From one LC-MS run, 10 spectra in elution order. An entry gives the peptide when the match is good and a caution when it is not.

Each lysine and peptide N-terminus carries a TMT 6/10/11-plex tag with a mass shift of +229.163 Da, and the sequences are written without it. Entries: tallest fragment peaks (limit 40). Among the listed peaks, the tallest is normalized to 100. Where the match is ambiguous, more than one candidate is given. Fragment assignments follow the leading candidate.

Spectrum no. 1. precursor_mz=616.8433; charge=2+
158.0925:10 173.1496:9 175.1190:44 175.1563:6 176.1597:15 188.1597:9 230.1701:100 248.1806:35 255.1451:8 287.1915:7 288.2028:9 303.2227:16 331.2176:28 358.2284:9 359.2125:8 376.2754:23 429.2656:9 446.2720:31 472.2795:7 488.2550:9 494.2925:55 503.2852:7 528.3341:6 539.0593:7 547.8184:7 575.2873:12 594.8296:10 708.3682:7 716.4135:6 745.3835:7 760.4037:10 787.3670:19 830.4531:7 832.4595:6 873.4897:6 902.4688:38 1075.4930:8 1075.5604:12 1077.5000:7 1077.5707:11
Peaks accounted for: 175.1190: y1 +R, 902.4688: y9, 331.2176: b1 +T, 760.4037: b6, 873.4897: b7 +L, 158.0925: y1-17, 303.2227: a1, 230.1701: cleaved tag
Match: TPTGSSLANR
ID confidence: 0.70
Precursor neutral mass: 1231.672 Da

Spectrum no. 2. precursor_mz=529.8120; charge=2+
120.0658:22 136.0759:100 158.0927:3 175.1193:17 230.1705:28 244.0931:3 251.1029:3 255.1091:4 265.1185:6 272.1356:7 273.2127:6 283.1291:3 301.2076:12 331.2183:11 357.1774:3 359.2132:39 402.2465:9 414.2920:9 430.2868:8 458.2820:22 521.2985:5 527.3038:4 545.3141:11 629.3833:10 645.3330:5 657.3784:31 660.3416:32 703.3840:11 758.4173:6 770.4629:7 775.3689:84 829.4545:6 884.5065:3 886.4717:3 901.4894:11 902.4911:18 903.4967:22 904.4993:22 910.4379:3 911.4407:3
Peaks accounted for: 175.1193: y1 +R, 402.2465: y3 +LN, 645.3330: y5 +NE, 758.4173: y6 +I, 301.2076: b1 +A, 414.2920: b2 +I, 657.3784: b4 +NE, 770.4629: b5 +L, 884.5065: b6 +N, 158.0927: y1-17, 272.1356: y2-17, 273.2127: a1, 629.3833: a4, 521.2985: precursor-17^2+, 230.1705: cleaved tag
Match: AINELNR
ID confidence: 0.70
Precursor neutral mass: 1057.609 Da

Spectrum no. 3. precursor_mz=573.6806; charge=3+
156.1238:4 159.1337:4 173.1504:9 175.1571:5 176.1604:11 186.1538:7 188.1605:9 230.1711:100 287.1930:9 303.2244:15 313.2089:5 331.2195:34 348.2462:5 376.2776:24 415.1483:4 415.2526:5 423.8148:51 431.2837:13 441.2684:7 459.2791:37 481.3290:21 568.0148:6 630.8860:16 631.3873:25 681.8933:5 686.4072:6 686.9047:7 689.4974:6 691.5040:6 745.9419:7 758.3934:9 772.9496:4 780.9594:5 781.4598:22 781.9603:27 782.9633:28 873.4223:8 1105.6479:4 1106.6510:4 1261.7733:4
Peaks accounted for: 376.2776: y1 +K, 423.8148: y3^2+ +LK, 481.3290: y4^2+ +D, 630.8860: y7^2+ +PSD, 331.2195: b1 +T, 459.2791: b2 +Q, 758.3934: b5 +PSD, 873.4223: b6 +D, 686.4072: y8-17^2+, 441.2684: b2-18, 303.2244: a1, 431.2837: a2, 415.1483: int(PSDD), 230.1711: cleaved tag, 631.3873: y7^2+ 13C, 686.9047: y8-17^2+ 13C
Match: TQPSDDLKK
ID confidence: 0.99
Chemical formula: C67[13C]12H134N15[15N]3O23 | Species: Drosophila melanogaster | Precursor neutral mass: 1718.020 Da | Stretches of unproven order: P3-D5, L7-K8

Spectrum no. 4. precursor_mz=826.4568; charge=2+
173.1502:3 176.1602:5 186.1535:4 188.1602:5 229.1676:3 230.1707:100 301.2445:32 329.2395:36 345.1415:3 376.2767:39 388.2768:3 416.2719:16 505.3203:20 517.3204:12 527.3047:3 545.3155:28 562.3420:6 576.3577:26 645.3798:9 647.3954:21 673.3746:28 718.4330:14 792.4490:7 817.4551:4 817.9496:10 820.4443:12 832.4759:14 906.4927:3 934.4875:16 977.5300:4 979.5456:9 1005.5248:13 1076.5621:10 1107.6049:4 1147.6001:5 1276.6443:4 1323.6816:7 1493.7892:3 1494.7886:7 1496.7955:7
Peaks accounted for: 376.2767: y1 +K, 505.3203: y2 +E, 576.3577: y3 +A, 647.3954: y4 +A, 718.4330: y5 +A, 832.4759: y6 +N, 979.5456: y7 +F, 1107.6049: y8 +Q, 1323.6816: y10 +SE, 329.2395: b1 +V, 416.2719: b2 +S, 545.3155: b3 +E, 673.3746: b4 +Q, 820.4443: b5 +F, 934.4875: b6 +N, 1005.5248: b7 +A, 1076.5621: b8 +A, 1147.6001: b9 +A, 1276.6443: b10 +E, 527.3047: b3-18, 301.2445: a1, 388.2768: a2, 517.3204: a3, 645.3798: a4, 792.4490: a5, 906.4927: a6, 977.5300: a7, 817.4551: precursor-18^2+, 817.9496: precursor-17^2+, 345.1415: int(SEQ), 230.1707: cleaved tag
Match: VSEQFNAAAEK
ID confidence: 0.99
Chemical formula: C67[13C]8H120N16[15N]2O23 | Species: Drosophila melanogaster | Precursor neutral mass: 1650.899 Da | Stretches of unproven order: none

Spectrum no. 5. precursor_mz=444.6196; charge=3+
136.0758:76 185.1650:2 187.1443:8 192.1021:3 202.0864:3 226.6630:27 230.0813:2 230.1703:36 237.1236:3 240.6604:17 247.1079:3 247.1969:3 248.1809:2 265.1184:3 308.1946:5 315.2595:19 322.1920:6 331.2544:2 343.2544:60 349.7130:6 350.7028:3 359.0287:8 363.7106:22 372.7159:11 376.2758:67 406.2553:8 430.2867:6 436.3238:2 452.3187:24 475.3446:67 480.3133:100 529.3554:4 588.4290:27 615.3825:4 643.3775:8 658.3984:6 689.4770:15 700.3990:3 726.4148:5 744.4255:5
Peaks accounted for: 376.2758: y1 +K, 475.3446: y2 +V, 588.4290: y3 +I, 430.2867: y5^2+ +RD, 744.4255: b4, 372.7159: b4^2+, 726.4148: b4-18, 363.7106: b4-18^2+, 230.1703: cleaved tag
Match: SRRDIVK
ID confidence: 0.30
Precursor neutral mass: 1330.837 Da

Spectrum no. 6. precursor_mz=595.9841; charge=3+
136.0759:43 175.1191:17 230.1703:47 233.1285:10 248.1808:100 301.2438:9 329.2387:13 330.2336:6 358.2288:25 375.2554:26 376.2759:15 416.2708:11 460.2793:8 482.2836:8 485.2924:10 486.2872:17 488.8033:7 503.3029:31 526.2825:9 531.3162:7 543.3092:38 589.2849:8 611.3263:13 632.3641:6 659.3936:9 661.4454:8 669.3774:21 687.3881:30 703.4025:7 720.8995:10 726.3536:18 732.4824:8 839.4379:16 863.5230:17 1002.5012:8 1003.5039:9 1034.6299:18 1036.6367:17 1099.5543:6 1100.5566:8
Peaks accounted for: 175.1191: y1 +R, 482.2836: y4 +LGH, 611.3263: y5 +E, 726.3536: y6 +D, 839.4379: y7 +L, 1002.5012: y8 +Y, 1099.5543: y9 +P, 416.2708: b2 +SV, 503.3029: b3 +S, 687.3881: b5 +PS, 485.2924: b3-18, 669.3774: b5-18, 659.3936: a5, 136.0759: immonium Y, 230.1703: cleaved tag, 1003.5039: y8 13C, 1100.5566: y9 13C
Match: SVSPSPYLDELGHR
ID confidence: 0.98
Chemical formula: C76[13C]4H125N20[15N]O25 | Species: Drosophila melanogaster | Precursor neutral mass: 1784.930 Da | Stretches of unproven order: S1-V2, P4-S5, L11-H13
Likely co-fragmented peptide: VMATALK (2+), giving 376.2759: y1, 460.2793: b2, 531.3162: b3, 632.3641: b4, 661.4454: y4, 703.4025: b5, 732.4824: y5, 863.5230: y6

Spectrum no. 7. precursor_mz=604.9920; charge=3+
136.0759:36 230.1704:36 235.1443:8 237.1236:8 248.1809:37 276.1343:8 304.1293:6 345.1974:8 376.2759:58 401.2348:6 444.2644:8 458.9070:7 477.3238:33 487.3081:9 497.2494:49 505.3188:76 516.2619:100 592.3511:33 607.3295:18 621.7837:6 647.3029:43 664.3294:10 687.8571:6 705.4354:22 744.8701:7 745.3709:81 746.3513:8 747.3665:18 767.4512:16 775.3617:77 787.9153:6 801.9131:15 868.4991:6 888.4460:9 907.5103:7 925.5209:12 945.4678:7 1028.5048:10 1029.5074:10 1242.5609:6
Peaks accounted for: 376.2759: y1 +K, 505.3188: y2 +E, 767.4512: y4 +YV, 868.4991: y5 +T, 925.5209: y6 +G, 401.2348: b2 +GN, 516.2619: b3 +D, 647.3029: b4 +M, 775.3617: b5 +Q, 888.4460: b6 +I, 945.4678: b7 +G, 487.3081: y2-18, 907.5103: y6-18, 1028.5048: b8-18, 747.3665: a5, 136.0759: immonium Y, 230.1704: cleaved tag, 1029.5074: b8-18 13C
Match: GNDMQIGTYVEK
ID confidence: 0.99
Chemical formula: C73[13C]8H131N17[15N]2O25S | Precursor neutral mass: 1811.954 Da | Stretches of unproven order: G1-N2, Y9-V10

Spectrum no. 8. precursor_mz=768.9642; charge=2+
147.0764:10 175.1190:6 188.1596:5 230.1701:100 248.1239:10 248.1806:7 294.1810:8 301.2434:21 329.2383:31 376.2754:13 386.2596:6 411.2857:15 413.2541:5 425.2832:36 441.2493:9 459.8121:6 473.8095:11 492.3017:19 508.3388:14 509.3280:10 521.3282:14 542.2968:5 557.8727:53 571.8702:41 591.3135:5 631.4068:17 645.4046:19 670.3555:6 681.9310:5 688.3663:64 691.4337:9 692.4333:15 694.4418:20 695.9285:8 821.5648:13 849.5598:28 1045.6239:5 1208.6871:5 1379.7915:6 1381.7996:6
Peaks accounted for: -
Match: not identified
Precursor neutral mass: 1535.914 Da

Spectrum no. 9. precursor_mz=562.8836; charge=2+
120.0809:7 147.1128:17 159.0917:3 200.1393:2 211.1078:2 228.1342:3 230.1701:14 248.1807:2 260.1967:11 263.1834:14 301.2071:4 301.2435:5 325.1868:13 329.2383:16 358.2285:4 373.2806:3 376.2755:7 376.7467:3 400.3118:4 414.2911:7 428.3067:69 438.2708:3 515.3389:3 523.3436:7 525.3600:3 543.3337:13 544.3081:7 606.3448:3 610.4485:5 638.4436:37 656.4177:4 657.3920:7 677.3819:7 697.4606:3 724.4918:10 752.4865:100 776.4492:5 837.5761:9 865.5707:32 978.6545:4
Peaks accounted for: -
Match: not identified
Precursor neutral mass: 1123.753 Da

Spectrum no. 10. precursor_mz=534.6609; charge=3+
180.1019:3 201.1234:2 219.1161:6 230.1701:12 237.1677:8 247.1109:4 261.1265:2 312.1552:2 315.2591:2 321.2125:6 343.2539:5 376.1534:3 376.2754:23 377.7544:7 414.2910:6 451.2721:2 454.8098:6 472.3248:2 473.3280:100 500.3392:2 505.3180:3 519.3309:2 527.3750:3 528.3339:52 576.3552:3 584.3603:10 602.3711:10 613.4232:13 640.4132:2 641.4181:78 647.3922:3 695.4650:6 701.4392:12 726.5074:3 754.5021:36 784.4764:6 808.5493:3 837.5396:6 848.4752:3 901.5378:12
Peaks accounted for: 376.2754: y1 +K, 473.3280: y2 +P, 237.1677: y2^2+, 602.3711: y3 +E, 701.4392: y4 +V, 343.2539: b1 +I, 901.5378: b6, 584.3603: y3-18, 837.5396: b6-64, 315.2591: a1, 230.1701: cleaved tag
Match: IM(ox)ANLLVEPK
ID confidence: 0.65
Precursor neutral mass: 1600.961 Da

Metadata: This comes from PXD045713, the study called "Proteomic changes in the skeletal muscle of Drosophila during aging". The sample under study is from Drosophila melanogaster. Sample conditions: run type: fraction series; strain: w1118; material: thorax (skeletal muscle), male; mixed conditions: age 1 week and 8 weeks; fraction: 14. Proteolytic enzyme: trypsin. Mass spectrometer: Orbitrap Fusion. Fragmentation method: HCD.